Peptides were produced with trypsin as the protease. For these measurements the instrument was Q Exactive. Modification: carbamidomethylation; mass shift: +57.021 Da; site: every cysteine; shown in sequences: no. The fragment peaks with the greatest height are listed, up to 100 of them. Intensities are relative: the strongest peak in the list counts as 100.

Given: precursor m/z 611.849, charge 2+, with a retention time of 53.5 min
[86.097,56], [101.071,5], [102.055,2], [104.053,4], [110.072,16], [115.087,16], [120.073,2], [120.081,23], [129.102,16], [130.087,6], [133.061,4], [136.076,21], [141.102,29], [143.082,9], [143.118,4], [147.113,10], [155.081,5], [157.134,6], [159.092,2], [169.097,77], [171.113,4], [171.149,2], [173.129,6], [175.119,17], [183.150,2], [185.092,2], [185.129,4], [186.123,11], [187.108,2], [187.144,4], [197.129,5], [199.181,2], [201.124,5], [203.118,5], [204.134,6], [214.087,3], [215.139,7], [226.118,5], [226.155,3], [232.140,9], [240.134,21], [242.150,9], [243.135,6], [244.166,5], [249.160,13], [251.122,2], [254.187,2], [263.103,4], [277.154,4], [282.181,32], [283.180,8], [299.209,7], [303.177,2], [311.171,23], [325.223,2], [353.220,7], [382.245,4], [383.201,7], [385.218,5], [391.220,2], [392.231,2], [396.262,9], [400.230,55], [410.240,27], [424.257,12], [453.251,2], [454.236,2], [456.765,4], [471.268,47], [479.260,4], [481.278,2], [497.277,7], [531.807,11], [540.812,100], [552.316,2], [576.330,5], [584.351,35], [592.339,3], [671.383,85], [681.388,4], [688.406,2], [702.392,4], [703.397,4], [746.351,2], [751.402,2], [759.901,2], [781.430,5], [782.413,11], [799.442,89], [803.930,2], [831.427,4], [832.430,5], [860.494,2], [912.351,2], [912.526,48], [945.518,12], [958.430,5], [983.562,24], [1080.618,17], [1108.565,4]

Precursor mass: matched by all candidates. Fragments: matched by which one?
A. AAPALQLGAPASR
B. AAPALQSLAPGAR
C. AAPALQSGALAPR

Chosen: B (AAPALQSLAPGAR). Ion types: b and y; matched: 15 for A, 18 for B and 16 for C.

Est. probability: 0.99
Explained peaks: [(175.119, "y1"), (303.177, "y3"), (400.230, "y4"), (471.268, "y5"), (584.351, "y6"), (671.383, "y7"), (799.442, "y8"), (912.526, "y9"), (456.765, "y9^2"), (983.562, "y10"), (1080.618, "y11"), (540.812, "y11^2"), (576.330, "y12^2"), (143.082, "b2"), (240.134, "b3"), (311.171, "b4"), (424.257, "b5"), (552.316, "b6"), (383.201, "y4-NH3"), (454.236, "y5-NH3"), (781.430, "y8-H2O"), (782.413, "y8-NH3"), (391.220, "y8-H2O^2"), (531.807, "y11-H2O^2"), (115.087, "a2"), (396.262, "a5"), (141.102, "internal-AP-CO"), (155.081, "internal-PG"), (157.134, "internal-AL-CO"), (169.097, "internal-AP"), (173.129, "internal-SL-CO"), (185.129, "internal-AL"), (201.124, "internal-SL"), (226.118, "internal-APG"), (242.150, "internal-LQ"), (282.181, "internal-PAL"), (353.220, "internal-APAL"), (410.240, "internal-PALQ"), (86.097, "imm(L/I)"), (101.071, "imm(Q)")]